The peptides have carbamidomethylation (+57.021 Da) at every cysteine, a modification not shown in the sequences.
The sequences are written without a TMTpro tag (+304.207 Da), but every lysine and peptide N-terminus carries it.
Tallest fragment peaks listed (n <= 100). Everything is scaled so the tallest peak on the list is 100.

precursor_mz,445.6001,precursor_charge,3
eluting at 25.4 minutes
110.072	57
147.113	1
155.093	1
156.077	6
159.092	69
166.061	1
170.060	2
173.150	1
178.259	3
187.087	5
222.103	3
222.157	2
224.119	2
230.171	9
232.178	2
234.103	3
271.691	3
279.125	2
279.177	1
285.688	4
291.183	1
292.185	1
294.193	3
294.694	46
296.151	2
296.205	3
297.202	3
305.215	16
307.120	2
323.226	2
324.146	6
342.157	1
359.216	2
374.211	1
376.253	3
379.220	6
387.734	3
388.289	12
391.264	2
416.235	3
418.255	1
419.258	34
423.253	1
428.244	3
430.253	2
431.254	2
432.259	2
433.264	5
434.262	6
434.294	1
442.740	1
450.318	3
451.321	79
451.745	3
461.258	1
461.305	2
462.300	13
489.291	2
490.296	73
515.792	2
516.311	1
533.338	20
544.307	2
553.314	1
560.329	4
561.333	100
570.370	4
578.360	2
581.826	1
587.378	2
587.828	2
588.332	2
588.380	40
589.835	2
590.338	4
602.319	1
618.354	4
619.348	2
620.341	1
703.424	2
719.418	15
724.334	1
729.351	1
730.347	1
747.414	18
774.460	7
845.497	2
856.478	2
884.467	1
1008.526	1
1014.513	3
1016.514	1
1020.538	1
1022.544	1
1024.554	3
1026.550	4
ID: NAAPPEK
Match probability: 55%
Not ruled out: -
Fragment matches: 379.22 y4-NH3++ | 387.73 y4++ | 391.26 a1 | 419.26 b1 | 423.25 y5++ | 434.29 y1-NH3 | 451.32 y1 | 462.30 a2 | 490.30 b2 | 533.34 a3 | 544.31 b3-NH3 | 561.33 b3 | 774.46 y4 | 845.50 y5 | 856.48 a6 | 884.47 b6

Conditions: In terms of species, the sample is from Mus musculus. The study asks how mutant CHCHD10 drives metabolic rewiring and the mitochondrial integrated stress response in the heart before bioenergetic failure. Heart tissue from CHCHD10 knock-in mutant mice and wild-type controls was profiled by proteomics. Experimental condition: material: heart. Proteins were subjected to digestion with trypsin. Instrument and fragmentation method: Orbitrap Fusion Lumos, HCD.